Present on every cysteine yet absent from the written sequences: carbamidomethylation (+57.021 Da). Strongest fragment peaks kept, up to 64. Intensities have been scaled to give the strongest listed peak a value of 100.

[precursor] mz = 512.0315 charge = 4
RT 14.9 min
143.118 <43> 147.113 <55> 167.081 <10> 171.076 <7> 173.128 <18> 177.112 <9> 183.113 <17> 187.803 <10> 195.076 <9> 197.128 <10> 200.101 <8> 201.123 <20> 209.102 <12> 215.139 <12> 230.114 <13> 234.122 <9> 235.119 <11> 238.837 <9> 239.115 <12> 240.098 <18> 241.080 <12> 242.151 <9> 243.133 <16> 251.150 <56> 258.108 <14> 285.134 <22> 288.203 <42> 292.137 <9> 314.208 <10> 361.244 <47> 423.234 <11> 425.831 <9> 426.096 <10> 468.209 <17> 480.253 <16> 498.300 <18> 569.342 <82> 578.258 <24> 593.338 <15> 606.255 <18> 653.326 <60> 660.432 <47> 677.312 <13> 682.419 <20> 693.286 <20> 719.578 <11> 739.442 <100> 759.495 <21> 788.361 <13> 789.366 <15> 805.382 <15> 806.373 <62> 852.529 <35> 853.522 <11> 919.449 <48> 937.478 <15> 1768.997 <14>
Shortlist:
1) QEIDHSLLEQLGIAHTLK, 0.90
PTMs: none
Elemental formula: C90H149N25O29
Mass error: +0.8 ppm
Intensity explained: 58%
Bond coverage: 8 of 17
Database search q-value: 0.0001
Measured neutral mass: 2044.097 Da
Order taken from the database: Q1-E2, I3-Q10, T16-L17
Fragment annotation: {"y1": 147.113, "SL-CO internal": 173.128, "SL-H2O internal": 183.113, "TL-H2O internal": 197.128, "SL internal": 201.123, "AH internal": 209.102, "TL internal": 215.139, "a2": 230.114, "HT internal": 239.115, "b2-H2O": 240.098, "b2-NH3": 241.080, "QL internal": 242.151, "EI internal": 243.133, "b2": 258.108, "SLL internal": 314.208, "y3": 361.244, "IAHT internal": 423.234, "b4-H2O": 468.209, "y4": 498.300, "y5": 569.342, "b5-NH3": 606.255, "y6": 682.419, "b6-NH3": 693.286, "y7": 739.442, "b7-H2O": 805.382, "b7-NH3": 806.373, "y8": 852.529, "b8-NH3": 919.449}

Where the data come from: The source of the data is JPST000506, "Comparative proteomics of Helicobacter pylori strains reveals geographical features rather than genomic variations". The sample: organism: Helicobacter pylori. The digestion used trypsin.